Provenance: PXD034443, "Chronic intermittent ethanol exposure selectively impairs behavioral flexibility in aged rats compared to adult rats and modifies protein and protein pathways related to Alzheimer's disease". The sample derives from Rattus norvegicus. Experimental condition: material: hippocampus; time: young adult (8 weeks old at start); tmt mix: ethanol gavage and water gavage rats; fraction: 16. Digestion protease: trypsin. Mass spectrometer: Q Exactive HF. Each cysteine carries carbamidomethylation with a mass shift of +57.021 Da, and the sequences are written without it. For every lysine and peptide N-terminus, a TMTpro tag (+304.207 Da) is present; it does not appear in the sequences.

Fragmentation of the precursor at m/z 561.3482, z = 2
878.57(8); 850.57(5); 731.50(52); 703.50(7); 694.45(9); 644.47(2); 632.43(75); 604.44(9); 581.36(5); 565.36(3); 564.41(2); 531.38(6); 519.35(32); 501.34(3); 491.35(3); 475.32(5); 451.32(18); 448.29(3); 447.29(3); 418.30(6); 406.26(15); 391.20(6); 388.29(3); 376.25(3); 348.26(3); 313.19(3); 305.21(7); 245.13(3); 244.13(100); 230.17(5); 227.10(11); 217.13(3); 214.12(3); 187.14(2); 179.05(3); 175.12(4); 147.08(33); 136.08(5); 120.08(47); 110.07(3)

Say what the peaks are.
120.08 immonium F, 147.08 y1, 217.13 internal-FP-CO, 227.10 y2-NH3, 244.13 y2, 245.13 internal-FP, 305.21 tag ion, 391.20 y3, 406.26 b1, 491.35 a2, 501.34 b2-H2O, 519.35 b2, 604.44 a3, 632.43 b3, 703.50 a4, 731.50 b4, 850.57 a5, 878.57 b5

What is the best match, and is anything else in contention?
TLLVFPQ
ID confidence: 0.99

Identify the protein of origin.
Receptor-type tyrosine-protein phosphatase zeta (Ptprz1, Q62656), residues 544 to 550.

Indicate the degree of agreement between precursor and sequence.
Calc. m/z 561.3481, error +0.1 ppm.